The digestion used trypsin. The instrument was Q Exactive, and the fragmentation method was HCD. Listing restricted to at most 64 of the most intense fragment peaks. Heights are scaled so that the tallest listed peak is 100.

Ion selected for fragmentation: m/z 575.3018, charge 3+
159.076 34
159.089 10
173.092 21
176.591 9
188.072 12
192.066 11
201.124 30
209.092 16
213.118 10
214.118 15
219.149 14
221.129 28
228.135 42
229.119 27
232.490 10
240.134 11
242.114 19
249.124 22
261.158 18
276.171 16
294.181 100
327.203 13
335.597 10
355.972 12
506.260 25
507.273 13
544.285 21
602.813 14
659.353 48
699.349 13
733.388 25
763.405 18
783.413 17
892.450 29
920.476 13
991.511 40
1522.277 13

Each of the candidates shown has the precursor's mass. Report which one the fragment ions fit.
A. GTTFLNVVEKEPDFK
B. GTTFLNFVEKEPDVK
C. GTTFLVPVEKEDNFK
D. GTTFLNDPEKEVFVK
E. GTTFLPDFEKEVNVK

GTTFLNVVEKEPDFK, listed as A. Matches among the b and y ions: 9 for A, 4 for B, 5 for C, 4 for D and 4 for E.

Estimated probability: 99%
Fragment annotation:
- b2, 159.076
- int. VE-CO, 201.124
- int. NV, 214.118
- int. TF-CO, 221.129
- int. LN, 228.135
- int. VE, 229.119
- b3-H2O, 242.114
- int. TF, 249.124
- int. FL, 261.158
- y2-H2O, 276.171
- y2, 294.181
- int. LNV, 327.203
- y4, 506.260
- y10^2+, 602.813
- y11^2+, 659.353
- b7, 733.388
- y6, 763.405
- y13^2+, 783.413
- y8, 991.511